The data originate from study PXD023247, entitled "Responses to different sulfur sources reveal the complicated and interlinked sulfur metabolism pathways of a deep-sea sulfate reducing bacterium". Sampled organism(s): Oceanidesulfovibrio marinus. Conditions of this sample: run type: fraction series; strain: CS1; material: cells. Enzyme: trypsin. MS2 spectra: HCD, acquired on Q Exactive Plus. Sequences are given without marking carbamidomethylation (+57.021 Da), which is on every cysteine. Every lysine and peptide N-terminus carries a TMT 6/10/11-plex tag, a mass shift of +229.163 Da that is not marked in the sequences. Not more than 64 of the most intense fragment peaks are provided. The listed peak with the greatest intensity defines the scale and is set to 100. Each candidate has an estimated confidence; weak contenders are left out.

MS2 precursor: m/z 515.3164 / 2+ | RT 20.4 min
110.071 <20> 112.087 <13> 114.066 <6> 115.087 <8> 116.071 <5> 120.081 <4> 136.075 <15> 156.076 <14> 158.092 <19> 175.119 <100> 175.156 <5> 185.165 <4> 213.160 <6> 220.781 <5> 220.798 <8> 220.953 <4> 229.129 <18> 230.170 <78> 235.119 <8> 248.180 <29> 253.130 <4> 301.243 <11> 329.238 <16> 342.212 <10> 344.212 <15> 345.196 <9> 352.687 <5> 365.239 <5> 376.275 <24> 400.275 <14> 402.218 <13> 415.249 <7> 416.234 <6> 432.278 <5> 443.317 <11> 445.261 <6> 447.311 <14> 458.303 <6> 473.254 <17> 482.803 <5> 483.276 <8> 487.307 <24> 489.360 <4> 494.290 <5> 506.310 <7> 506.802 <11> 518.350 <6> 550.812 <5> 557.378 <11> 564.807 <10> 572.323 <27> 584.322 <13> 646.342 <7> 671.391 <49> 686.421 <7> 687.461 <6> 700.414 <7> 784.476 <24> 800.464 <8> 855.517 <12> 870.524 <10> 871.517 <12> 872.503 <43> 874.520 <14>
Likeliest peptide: NEVVLAR (99%)
Formula: C42[13C]4H81N12[15N]O13
Calculated monoisotopic mass: 1028.6181 Da
Explained intensity: 47%
Bond coverage: 6 of 6
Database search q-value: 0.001
Measured neutral mass: 1028.618 Da
Stretches of unproven order: none
Peak assignments:
110.071 <20>(none) 112.087 <13>(immonium R-NH3) 114.066 <6>(none) 115.087 <8>(none) 116.071 <5>(none) 120.081 <4>(none) 136.075 <15>(none) 156.076 <14>(none) 158.092 <19>(y1-NH3) 175.119 <100>(y1) 175.156 <5>(none) 185.165 <4>(none) 213.160 <6>(none) 220.781 <5>(none) 220.798 <8>(none) 220.953 <4>(none) 229.129 <18>(y2-NH3) 230.170 <78>(cleaved tag) 235.119 <8>(none) 248.180 <29>(none) 253.130 <4>(none) 301.243 <11>(none) 329.238 <16>(none) 342.212 <10>(y3-NH3) 344.212 <15>(b1) 345.196 <9>(none) 352.687 <5>(none) 365.239 <5>(none) 376.275 <24>(none) 400.275 <14>(none) 402.218 <13>(none) 415.249 <7>(none) 416.234 <6>(none) 432.278 <5>(none) 443.317 <11>(none) 445.261 <6>(a2) 447.311 <14>(none) 458.303 <6>(y4) 473.254 <17>(b2) 482.803 <5>(none) 483.276 <8>(none) 487.307 <24>(none) 489.360 <4>(none) 494.290 <5>(none) 506.310 <7>(parent-H2O²⁺) 506.802 <11>(parent-NH3²⁺) 518.350 <6>(none) 550.812 <5>(none) 557.378 <11>(y5) 564.807 <10>(none) 572.323 <27>(b3) 584.322 <13>(none) 646.342 <7>(none) 671.391 <49>(b4) 686.421 <7>(y6) 687.461 <6>(none) 700.414 <7>(none) 784.476 <24>(b5) 800.464 <8>(none) 855.517 <12>(b6) 870.524 <10>(none) 871.517 <12>(none) 872.503 <43>(none) 874.520 <14>(none)